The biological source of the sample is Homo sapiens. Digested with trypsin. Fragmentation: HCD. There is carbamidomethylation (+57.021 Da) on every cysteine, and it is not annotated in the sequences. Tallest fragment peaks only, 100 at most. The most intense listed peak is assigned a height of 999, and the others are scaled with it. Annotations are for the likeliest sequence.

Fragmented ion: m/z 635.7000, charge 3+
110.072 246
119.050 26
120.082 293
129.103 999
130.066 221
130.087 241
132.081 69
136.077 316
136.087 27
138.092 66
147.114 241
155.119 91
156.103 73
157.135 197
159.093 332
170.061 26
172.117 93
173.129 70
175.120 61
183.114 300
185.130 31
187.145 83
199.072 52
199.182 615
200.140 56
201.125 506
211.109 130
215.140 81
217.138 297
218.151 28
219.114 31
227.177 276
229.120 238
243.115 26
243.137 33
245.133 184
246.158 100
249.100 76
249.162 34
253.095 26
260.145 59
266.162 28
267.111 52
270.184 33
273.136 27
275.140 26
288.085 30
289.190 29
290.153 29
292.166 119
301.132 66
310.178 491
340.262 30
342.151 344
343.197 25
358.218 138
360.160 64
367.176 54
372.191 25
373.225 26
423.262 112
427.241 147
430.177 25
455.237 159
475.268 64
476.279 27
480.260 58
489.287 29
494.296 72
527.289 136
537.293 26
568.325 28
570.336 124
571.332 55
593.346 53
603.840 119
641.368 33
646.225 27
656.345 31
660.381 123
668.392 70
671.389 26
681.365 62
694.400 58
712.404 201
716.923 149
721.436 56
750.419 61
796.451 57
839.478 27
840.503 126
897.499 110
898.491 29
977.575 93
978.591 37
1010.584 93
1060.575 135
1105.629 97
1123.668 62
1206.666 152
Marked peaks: 147.114 -> y1; 310.178 -> y2; 423.262 -> y3; 494.296 -> y4; 641.368 -> y5; 712.404 -> y6; 840.503 -> y7; 977.575 -> y8; 489.287 -> y8++; 1105.629 -> y10; 1206.666 -> y11; 603.840 -> y11++; 660.381 -> y12++; 716.923 -> y13++; 229.120 -> b2; 360.160 -> b3; 129.103 -> y1-H2O; 130.087 -> y1-NH3; 292.166 -> y2-H2O; 211.109 -> b2-H2O; 342.151 -> b3-H2O; 455.237 -> b4-H2O; 568.325 -> b5-H2O; 839.478 -> b8-H2O; 201.125 -> a2; 290.153 -> int. AFA; 340.262 -> int. ILI; 343.197 -> int. ITGA; 358.218 -> int. MIL; 367.176 -> int. TGAH; 110.072 -> immonium H; 120.082 -> immonium F; 136.077 -> immonium Y
Rank 1: EVMILITGAHKAFALYK (secure)
PTMs: none; Mass error: +9.9 ppm; Cleavages seen: 14 of 16; Order taken from the database: E1-V2, G8-A9